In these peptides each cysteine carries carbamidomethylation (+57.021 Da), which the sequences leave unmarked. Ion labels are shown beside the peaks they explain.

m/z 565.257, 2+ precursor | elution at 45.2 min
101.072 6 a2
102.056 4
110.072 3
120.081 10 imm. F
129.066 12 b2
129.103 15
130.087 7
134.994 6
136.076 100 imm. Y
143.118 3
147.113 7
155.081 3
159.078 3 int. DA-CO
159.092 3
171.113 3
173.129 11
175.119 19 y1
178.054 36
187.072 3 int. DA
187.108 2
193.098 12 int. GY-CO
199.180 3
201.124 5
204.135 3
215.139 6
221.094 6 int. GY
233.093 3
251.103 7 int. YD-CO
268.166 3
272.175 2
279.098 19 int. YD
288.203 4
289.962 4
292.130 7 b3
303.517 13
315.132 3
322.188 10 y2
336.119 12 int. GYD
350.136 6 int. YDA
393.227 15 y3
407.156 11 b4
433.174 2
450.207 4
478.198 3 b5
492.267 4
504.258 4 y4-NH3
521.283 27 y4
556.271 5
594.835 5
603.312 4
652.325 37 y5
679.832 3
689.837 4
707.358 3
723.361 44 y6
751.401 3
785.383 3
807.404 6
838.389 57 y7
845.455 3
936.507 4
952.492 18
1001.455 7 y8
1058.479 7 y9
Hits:
#1 AGYDAMQAFR (99%)
PTMs: none
Chemical formula: C49H72N14O15S
Calculated monoisotopic mass: 1128.5022 Da
Bond coverage: 9 of 9
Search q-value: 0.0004
Source protein: Extracellular solute-binding protein (KB449_06045, A0ABT6TDU5)
Residues: 553-562

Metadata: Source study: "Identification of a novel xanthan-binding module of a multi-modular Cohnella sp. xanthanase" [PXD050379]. Taxonomy: Cohnella sp. A xanthan-degrading Cohnella sp. isolate from spoiled food thickener was grown on LB, glucose mineral medium or xanthan mineral medium. Culture supernatant secretomes (three biological replicates per medium) were compared by label-free proteomics to find xanthan-induced enzymes, leading to the xanthanase CspXan9 and its novel CBM66 xanthan-binding module. Recorded for this sample: strain: 56 VKM B-36720; genome: JAZDQE000000000; material: culture supernatant (secretome); extract: in-gel tryptic digest. Proteins were proteolysed with trypsin. MS instrument: Q Exactive HF | fragmentation: HCD.